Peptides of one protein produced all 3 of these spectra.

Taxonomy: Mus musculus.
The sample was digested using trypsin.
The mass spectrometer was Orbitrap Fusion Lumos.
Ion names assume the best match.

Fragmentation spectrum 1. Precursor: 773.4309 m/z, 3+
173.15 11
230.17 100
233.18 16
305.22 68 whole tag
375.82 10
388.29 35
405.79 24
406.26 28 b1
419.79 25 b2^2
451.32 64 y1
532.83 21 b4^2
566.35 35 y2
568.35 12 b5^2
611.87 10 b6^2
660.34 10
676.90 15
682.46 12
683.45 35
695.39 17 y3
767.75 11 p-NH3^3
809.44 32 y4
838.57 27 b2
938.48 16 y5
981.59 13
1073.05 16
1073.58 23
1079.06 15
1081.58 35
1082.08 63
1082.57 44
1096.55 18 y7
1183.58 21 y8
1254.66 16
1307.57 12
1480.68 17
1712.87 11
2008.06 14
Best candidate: [TMTpro]-TK[TMTpro]PEASGTENEDK[TMTpro] (confident, 99%)

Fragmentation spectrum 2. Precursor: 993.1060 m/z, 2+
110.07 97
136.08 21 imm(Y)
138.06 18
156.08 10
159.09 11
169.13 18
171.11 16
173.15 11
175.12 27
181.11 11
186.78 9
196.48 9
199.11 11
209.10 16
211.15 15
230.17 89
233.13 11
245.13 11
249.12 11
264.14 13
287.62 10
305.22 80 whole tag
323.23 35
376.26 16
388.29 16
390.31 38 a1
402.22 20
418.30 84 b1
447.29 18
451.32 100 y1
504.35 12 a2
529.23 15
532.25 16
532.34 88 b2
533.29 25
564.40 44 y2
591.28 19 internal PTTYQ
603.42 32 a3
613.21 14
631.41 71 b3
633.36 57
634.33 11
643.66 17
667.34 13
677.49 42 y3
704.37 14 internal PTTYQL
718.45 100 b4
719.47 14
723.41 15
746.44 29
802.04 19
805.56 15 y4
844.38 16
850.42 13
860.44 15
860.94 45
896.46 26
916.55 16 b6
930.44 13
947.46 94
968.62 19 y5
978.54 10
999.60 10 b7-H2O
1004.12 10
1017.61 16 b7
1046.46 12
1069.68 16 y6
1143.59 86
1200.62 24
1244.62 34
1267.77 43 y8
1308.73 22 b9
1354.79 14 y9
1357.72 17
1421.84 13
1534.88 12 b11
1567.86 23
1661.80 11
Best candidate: [TMTpro]-INVSPTTYQLLK[TMTpro] (confident, 99%)

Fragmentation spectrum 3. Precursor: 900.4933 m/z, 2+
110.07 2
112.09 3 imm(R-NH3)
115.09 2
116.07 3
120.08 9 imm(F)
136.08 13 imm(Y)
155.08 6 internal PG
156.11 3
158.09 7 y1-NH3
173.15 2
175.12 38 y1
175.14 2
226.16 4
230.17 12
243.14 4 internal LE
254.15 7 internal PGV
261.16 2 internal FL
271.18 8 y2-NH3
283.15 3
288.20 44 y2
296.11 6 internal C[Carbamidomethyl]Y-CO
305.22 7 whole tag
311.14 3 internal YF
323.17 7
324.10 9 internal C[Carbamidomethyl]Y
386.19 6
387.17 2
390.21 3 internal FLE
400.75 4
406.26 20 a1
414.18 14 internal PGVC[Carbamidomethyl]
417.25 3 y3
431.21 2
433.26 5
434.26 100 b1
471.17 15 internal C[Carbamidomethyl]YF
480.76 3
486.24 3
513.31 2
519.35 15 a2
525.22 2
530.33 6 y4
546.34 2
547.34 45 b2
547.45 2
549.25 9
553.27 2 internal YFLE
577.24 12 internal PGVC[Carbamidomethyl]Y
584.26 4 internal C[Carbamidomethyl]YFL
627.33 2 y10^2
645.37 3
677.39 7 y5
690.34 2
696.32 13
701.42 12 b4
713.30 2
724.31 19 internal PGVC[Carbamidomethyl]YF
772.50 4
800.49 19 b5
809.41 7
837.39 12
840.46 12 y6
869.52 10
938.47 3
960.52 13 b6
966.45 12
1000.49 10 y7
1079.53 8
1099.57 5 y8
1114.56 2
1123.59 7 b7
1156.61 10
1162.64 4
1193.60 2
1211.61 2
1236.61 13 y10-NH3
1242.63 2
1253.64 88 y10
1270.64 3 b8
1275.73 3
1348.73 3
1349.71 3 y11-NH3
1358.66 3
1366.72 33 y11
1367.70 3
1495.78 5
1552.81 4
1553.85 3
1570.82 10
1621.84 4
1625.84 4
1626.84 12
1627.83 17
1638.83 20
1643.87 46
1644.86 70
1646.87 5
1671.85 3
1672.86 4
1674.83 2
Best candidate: [TMTpro]-EIPGVC[Carbamidomethyl]YFLELR (confident, 99%)

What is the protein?
Guanylate cyclase soluble subunit alpha-2 (Gucy1a2, F8VQK3).

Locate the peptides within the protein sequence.
TKPEASGTENEDK (388-400), INVSPTTYQLLK (654-665), EIPGVCYFLELR (687-698).

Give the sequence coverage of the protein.
37 out of 730 residues (5%).